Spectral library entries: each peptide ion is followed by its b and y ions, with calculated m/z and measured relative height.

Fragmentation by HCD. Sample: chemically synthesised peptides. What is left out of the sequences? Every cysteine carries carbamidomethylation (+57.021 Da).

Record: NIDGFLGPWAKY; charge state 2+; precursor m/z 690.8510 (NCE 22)
182.08 , 4 y1
228.13 , 51 b2
310.18 , 20 y2
343.16 , 12 b3
381.21 , 10 y3
400.18 , 6 b4
547.25 , 16 b5
567.29 , 2 y4
577.29 , 2 y10++
600.31 , 3 b11++
633.83 , 6 y11++
660.34 , 18 b6
664.35 , 15 y5
717.36 , 5 b7
721.37 , 49 y6
834.45 , 26 y7
981.52 , 7 y8
1000.49 , 4 b9
1038.54 , 23 y9
1071.53 , 13 b10
1153.57 , 100 y10
1199.62 , 2 b11

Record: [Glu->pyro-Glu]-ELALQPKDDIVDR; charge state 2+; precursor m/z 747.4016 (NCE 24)
175.12 , 16 y1
290.15 , 2 y2
296.16 , 4 b3
389.21 , 2 y3
409.24 , 29 b4
479.25 , 10 y8++
502.30 , 13 y4
537.30 , 11 b5
543.28 , 7 y9++
599.82 , 9 y10++
617.33 , 7 y5
635.34 , 9 y11++
732.35 , 7 y6
860.45 , 3 y7
877.48 , 5 b8
957.50 , 100 y8
992.50 , 9 b9
1085.56 , 7 y9
1105.59 , 2 b10
1319.68 , 8 b12

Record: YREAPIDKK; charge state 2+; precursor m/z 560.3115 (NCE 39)
147.11 , 34 y1
275.21 , 44 y2
309.16 , 16 b5++
320.17 , 9 b2
390.23 , 14 y3
449.21 , 8 b3
520.25 , 37 b4
617.30 , 9 b5
730.39 , 22 b6
845.42 , 100 b7
973.51 , 17 b8

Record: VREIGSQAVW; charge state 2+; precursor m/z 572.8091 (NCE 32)
205.10 , 50 y1
304.17 , 14 y2
321.68 , 3 b6++
385.22 , 5 b3
385.71 , 10 b7++
421.23 , 11 b8++
498.30 , 4 b4
555.32 , 6 b5
642.36 , 8 b6
770.42 , 34 b7
841.45 , 100 b8
940.52 , 61 b9

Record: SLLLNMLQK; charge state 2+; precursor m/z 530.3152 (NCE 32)
147.11 , 11 y1
201.12 , 100 b2
275.17 , 22 y2
314.21 , 30 b3
373.72 , 1 y6++
388.26 , 20 y3
427.29 , 1 b4
430.26 , 3 y7++
486.80 , 1 y8++
519.30 , 16 y4
633.34 , 69 y5
672.37 , 2 b6
746.42 , 92 y6
859.51 , 100 y7
972.59 , 1 y8

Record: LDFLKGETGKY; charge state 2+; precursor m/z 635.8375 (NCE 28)
182.08 , 28 y1
229.12 , 62 b2
310.18 , 23 y2
367.20 , 14 y3
376.19 , 100 b3
391.71 , 6 y7++
448.25 , 6 y8++
468.25 , 23 y4
489.27 , 20 b4
521.78 , 96 y9++
545.30 , 24 b10++
579.30 , 51 y10++
597.29 , 5 y5
617.37 , 5 b5
654.31 , 79 y6
674.39 , 9 b6
782.40 , 79 y7
803.43 , 25 b7
895.49 , 41 y8
904.48 , 18 b8
961.50 , 35 b9
1042.56 , 34 y9
1089.59 , 12 b10
1157.58 , 17 y10

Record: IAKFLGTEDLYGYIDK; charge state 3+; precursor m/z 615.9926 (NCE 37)
147.11 , 30 y1
185.13 , 18 b2
262.14 , 100 y2
313.22 , 9 b3
375.22 , 50 y3
379.69 , 2 y6++
460.29 , 33 b4
538.29 , 24 y4
573.38 , 17 b5
595.31 , 96 y5
630.40 , 9 b6
731.45 , 6 b7
758.37 , 84 y6
860.49 , 4 b8
871.46 , 14 y7
975.51 , 24 b9
986.48 , 15 y8
1088.60 , 2 b10
1115.53 , 3 y9
1216.57 , 1 y10
1273.59 , 5 y11
1386.68 , 2 y12

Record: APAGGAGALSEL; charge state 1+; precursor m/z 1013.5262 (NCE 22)
354.18 , 5 b5
425.21 , 24 b6
461.26 , 2 y4
482.24 , 15 b7
553.27 , 48 b8
589.32 , 5 y6
660.36 , 6 y7
666.36 , 100 b9
717.38 , 10 y8
753.39 , 36 b10
774.40 , 23 y9
845.44 , 13 y10
882.43 , 83 b11
942.49 , 14 y11

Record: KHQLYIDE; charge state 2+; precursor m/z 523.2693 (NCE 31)
148.06 , 42 y1
254.16 , 1 b4++
263.09 , 100 y2
266.16 , 16 b2
335.69 , 16 b5++
392.23 , 12 b6++
394.22 , 12 b3
449.74 , 43 b7++
507.30 , 16 b4
539.23 , 4 y4
670.37 , 44 b5
780.38 , 1 y6
783.45 , 36 b6
898.48 , 16 b7
917.44 , 1 y7

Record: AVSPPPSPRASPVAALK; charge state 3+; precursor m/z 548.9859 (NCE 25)
147.11 , 1 y1
171.11 , 22 b2
258.14 , 8 b3
549.30 , 6 b6
597.35 , 10 y12++
645.88 , 58 y13++
694.41 , 45 y14++
737.92 , 100 y15++

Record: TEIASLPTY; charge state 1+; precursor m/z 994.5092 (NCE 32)
182.08 , 2 y1
231.10 , 54 b2
283.13 , 27 y2
344.18 , 44 b3
380.18 , 100 y3
415.22 , 16 b4
493.27 , 11 y4
502.25 , 19 b5
615.33 , 4 b6

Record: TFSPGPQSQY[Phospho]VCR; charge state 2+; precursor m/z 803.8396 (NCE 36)
175.12 , 15 y1
249.12 , 30 b2
335.15 , 14 y2
336.16 , 7 b3
434.22 , 13 y3
559.23 , 64 y8++
587.28 , 7 b6
587.74 , 19 y9++
636.27 , 99 y10++
677.25 , 26 y4
679.78 , 13 y11++
805.31 , 17 y5
892.34 , 100 y6
1020.40 , 4 y7
1117.45 , 32 y8
1174.47 , 49 y9
1271.52 , 26 y10
1272.53 , 7 b11